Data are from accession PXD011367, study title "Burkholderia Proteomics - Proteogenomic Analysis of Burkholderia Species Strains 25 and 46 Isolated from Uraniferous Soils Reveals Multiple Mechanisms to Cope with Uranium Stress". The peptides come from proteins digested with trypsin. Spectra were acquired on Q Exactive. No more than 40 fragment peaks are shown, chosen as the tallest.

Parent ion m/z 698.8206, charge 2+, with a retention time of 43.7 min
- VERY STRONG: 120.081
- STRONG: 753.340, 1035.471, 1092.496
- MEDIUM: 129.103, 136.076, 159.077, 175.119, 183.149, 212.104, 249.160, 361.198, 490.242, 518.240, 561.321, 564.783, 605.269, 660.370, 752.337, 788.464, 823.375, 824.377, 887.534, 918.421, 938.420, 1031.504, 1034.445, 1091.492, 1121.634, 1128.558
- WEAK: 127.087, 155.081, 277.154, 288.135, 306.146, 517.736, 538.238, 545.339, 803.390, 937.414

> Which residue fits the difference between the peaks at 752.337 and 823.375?
With a residue mass of 71.037, alanine (A) matches the gap of 71.038.

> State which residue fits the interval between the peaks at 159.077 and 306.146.
The residue matching the gap of 147.069 is phenylalanine (F), residue mass 147.068.

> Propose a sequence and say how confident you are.
TGFGPNAFDEWR - 99%

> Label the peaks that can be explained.
120.081: Imm-F, 159.077: b2, 175.119: y1, 288.135: b3-H2O, 306.146: b3, 361.198: y2, 490.242: y3, 517.736: y8++, 605.269: y4, 752.337: y5, 823.375: y6, 937.414: y7, 1091.492: y9
Further peaks fit a co-eluting peptide: YLSFVKDVLASR/2 at m/z 699.40, with 277.154: b2, 545.339: y5, 660.370: y6, 788.464: y7, 887.534: y8, 1121.634: y10